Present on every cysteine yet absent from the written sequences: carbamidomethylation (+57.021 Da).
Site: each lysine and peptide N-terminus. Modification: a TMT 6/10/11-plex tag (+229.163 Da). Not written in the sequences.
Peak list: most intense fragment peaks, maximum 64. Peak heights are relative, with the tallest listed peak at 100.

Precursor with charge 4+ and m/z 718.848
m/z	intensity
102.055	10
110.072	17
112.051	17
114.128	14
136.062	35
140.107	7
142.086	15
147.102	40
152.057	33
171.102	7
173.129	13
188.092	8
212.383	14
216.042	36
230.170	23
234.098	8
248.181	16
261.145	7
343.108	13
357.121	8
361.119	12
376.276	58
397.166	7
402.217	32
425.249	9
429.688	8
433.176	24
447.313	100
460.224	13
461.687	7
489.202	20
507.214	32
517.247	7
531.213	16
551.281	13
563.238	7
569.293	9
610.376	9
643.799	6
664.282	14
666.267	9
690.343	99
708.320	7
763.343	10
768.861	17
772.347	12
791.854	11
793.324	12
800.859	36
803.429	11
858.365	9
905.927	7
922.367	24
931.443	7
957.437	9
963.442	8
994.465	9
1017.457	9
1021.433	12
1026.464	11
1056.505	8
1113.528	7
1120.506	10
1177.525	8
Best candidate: DDGM[Oxidation]EEVVGHTQGPLDGSLY[Phospho]AK - 99%
Mods: oxidation on M4 and phosphorylation on Y20
Chemical formula: C114[13C]8H193N28[15N]2O45PS
Theoretical neutral mass: 2871.3404 Da
Share of listed intensity explained: 57%
Cleavages seen: 17 of 21
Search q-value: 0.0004
From protein: Tensin-1 (TNS1, Q9HBL0)
Precursor neutral mass: 2871.363 Da
Order not shown by the fragments: D1-D2, H10-T11, P14-L15, G17-S18
Fragment assignments: 447.313 [y2]; 690.343 [y3]; 376.276 [y1]; 800.859 [b13^2+]; 216.042 [imm Y(ph)]; 402.217 [y4^2+]; 922.367 [b6]; 230.170 [tag ion]; 110.072 [imm H]; 664.282 [b4]; 460.224 [b2]; 772.347 [b12^2+]; 1021.433 [b7]; 793.324 [b5]; 1026.464 [b18-H2O^2+]; 791.854 [b13-H2O^2+]; 803.429 [y4]; 102.055 [imm E]; 763.343 [b12-H2O^2+]; 1120.506 [b8]; 957.437 [b7-CH4SO]; 858.365 [b6-CH4SO]; 357.121 [internal LY[Phospho]]; 1177.525 [b9]; 963.442 [b16^2+]; 1056.505 [b8-CH4SO]; 905.927 [b15^2+]; 517.247 [b3]; 708.320 [b11^2+]; 1113.528 [b9-CH4SO]

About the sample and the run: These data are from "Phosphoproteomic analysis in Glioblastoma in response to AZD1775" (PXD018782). The sample analysed here came from Homo sapiens. Recorded for this sample: strain: patient-derived xenograft line GBM22; material: glioblastoma xenograft tumour tissue; health: glioblastoma; method: TMT10plex labelling. Protease used: trypsin. Tandem mass spectra were obtained by HCD.